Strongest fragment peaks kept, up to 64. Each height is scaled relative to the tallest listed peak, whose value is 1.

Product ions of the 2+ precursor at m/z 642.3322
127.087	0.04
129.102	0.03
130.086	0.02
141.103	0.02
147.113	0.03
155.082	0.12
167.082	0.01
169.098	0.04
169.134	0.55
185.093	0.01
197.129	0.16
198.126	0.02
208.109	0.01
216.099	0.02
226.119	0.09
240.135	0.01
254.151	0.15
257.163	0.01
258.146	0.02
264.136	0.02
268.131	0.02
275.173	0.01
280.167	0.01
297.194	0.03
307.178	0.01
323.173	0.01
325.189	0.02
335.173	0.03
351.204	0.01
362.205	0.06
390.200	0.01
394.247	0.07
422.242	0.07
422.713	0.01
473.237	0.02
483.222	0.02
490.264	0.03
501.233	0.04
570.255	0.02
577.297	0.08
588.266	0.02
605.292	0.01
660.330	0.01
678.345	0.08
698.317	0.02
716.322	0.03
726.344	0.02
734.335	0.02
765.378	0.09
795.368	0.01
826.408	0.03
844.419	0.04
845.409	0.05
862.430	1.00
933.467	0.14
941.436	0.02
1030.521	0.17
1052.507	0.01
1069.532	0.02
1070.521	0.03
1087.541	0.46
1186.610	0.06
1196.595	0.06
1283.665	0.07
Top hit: PVGPAPSTSQSQK
Confidence in the match: firm
Molecular formula: C54H90N16O20; Precursor mass error: -1.5 ppm; Cleavages seen: 12 of 12; Measured neutral mass: 1282.650 Da; Termini: one end was not made by the enzyme
Ion assignments: 147.113 y1; 275.173 y2; 362.205 y3; 490.264 y4; 577.297 y5; 678.345 y6; 765.378 y7; 862.430 y8; 933.467 y9; 1030.521 y10; 1087.541 y11; 1186.610 y12; 197.129 b2; 254.151 b3; 351.204 b4; 422.242 b5; 129.102 y1-H2O; 130.086 y1-NH3; 257.163 y2-H2O; 258.146 y2-NH3; 473.237 y4-NH3; 660.330 y6-H2O; 844.419 y8-H2O; 845.409 y8-NH3; 422.713 y8-H2O^2; 1069.532 y11-H2O; 1070.521 y11-NH3; 169.134 a2; 394.247 a5; 1283.665 parent; 127.087 int GP-CO; 141.103 int PA-CO; 155.082 int GP; 167.082 int PS-H2O; 169.098 int PA; 185.093 int PS; 216.099 int SQ; 226.119 int GPA; 323.173 int GPAP; 325.189 int VGPA; 501.233 int PSTSQ; 588.266 int PSTSQS

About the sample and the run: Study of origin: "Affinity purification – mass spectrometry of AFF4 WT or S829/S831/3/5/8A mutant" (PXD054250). Derived from Homo sapiens. The peptides result from digestion with trypsin. These spectra were measured on Orbitrap Fusion Lumos. Fragments with a clear isotope pattern were recalculated as singly charged ions.